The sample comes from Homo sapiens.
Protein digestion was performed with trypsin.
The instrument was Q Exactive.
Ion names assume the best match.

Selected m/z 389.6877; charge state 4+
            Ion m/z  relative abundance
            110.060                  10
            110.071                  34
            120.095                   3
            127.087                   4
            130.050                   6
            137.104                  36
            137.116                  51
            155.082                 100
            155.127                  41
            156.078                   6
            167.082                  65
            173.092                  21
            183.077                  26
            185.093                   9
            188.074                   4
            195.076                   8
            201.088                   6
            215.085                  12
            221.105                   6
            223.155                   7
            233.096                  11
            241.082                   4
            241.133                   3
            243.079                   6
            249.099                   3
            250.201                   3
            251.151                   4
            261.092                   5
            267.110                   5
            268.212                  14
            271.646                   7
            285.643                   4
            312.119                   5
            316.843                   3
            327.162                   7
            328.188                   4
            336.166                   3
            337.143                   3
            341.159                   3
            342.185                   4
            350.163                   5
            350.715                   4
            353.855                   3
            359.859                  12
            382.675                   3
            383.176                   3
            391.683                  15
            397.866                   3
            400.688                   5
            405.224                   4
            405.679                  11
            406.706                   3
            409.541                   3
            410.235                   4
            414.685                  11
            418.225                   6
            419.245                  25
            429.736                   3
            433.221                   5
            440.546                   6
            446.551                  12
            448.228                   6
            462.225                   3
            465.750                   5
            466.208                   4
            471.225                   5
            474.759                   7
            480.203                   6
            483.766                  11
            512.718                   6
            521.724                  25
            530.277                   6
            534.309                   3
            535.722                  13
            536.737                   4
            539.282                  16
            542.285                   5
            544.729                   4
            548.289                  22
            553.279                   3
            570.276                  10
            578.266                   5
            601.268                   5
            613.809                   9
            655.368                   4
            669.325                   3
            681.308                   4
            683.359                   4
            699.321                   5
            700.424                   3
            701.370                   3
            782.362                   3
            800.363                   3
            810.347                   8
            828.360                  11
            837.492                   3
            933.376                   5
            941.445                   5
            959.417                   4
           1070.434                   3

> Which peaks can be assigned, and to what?
137.116	y1-H2O
155.127	y1
110.071	Imm-H
183.077	b2-H2O
419.245	y6(2+)
548.289	y8(2+)
173.092	a2
539.282	y8-H2O(2+)
268.212	y2
483.766	y7(2+)
570.276	HR(+10.01)EH internal
613.809	y9(2+)
474.759	y7-H2O(2+)
201.088	b2
312.119	b3-H2O
433.221	EHR(+10.01) internal
410.235	y6-H2O(2+)
350.715	y5(2+)
250.201	y2-H2O
409.541	y9(3+)
700.424	y5
669.325	y10-H2O(2+)
534.309	y4

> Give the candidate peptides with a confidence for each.
EAEMEEHR(+10.01)EHIK(+8.01)
Certainty: near certain

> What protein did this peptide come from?
Eukaryotic translation initiation factor 4 gamma 1 (EIF4G1, Q04637), residues 1008 to 1019.

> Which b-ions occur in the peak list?
b2.

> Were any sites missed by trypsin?
No missed cleavages.

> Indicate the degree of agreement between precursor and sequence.
Calculation gives m/z 389.6877, hence an error of +0.1 ppm.